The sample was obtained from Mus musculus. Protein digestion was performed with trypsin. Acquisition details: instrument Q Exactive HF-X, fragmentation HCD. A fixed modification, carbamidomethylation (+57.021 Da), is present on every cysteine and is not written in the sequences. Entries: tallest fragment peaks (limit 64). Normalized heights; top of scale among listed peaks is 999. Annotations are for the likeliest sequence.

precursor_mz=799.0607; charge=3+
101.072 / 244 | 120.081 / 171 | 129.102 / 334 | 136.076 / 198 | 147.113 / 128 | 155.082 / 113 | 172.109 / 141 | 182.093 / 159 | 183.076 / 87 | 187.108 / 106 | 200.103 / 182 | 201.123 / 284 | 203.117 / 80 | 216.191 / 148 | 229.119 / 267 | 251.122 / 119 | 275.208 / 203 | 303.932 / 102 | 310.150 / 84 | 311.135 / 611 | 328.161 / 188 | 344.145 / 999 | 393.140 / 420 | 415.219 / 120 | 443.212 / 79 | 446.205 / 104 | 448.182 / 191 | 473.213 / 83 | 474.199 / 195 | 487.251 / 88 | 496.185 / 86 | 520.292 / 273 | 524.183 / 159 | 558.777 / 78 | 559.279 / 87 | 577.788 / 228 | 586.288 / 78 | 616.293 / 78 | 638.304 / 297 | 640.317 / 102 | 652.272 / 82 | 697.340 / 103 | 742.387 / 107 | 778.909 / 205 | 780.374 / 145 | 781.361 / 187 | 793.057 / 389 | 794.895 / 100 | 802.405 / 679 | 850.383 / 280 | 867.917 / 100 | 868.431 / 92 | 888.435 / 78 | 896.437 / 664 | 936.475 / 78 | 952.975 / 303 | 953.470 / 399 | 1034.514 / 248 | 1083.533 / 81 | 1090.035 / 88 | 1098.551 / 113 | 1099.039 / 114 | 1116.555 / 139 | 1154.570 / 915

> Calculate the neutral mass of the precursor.
The value is 2394.160 Da, the product of (m/z − 1.00728) and 3.

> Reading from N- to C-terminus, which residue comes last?
That is tyrosine (Y).

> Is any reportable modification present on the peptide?
No modifications to list.

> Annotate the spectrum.
101.072 [a1], 120.081 [immonium F], 136.076 [immonium Y], 155.082 [internal GP], 172.109 [a2], 182.093 [b2-H2O], 183.076 [b2-NH3], 200.103 [b2], 251.122 [y3^2+], 310.150 [b3-H2O], 311.135 [b3-NH3], 328.161 [b3], 473.213 [b4-H2O], 474.199 [b4-NH3], 586.288 [b5-H2O], 638.304 [y4], 640.317 [y10^2+], 697.340 [y11^2+], 793.057 [precursor-H2O^3+], 802.405 [y13^2+], 850.383 [y6], 867.917 [y14^2+], 896.437 [y15^2+], 952.975 [y16^2+], 953.470 [y16^2+ M+1], 1034.514 [y17^2+], 1090.035 [y18-NH3^2+], 1098.551 [y18^2+], 1099.039 [b19-NH3^2+], 1116.555 [b10]

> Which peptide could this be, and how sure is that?
QAQYLGMPINGPFKPDHYRY
Confidence: 99%

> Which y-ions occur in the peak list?
y3, y4, y6, y10, y11, y13, y14, y15, y16, y17 and y18.

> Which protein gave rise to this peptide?
Adenosylhomocysteinase (Ahcy, P50247), residues 413 to 432; the same sequence is also encoded elsewhere (other genes: 2).

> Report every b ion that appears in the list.
b2, b3 and b10.